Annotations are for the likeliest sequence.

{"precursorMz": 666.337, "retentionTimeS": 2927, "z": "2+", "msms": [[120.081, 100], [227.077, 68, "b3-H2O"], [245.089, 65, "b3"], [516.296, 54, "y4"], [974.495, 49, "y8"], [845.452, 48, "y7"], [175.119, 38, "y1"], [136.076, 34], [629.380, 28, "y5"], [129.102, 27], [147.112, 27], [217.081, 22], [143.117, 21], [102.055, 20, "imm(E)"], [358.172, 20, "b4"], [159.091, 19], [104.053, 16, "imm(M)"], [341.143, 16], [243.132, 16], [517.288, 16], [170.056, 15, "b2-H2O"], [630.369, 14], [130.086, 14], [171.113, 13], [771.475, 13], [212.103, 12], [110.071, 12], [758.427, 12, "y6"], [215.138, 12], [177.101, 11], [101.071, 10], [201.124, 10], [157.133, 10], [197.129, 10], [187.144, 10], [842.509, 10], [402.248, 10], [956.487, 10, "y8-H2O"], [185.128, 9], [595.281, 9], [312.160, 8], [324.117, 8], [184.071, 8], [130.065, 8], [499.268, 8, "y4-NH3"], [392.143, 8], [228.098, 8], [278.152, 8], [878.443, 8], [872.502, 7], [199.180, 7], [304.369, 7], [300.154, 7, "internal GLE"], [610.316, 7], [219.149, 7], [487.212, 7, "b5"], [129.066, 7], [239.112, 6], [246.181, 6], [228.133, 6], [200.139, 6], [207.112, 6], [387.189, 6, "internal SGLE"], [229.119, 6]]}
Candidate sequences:
1) [+43.0058]-GSGLESELPMLR [0.85]
Calculated monoisotopic mass: 1330.6551 Da; Cleavages seen: 7 of 11; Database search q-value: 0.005; Observed mass: 1330.659 Da

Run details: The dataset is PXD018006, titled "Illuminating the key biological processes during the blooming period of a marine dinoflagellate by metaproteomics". Sample from Prorocentrum donghaiense. Experimental condition: material: cells (field phytoplankton); setting: coastal sea, dinoflagellate bloom area; extract: tryptic peptides, high-pH reversed-phase fraction. Digestion was done with trypsin. Note that the data were acquired on Q Exactive HF with HCD fragmentation.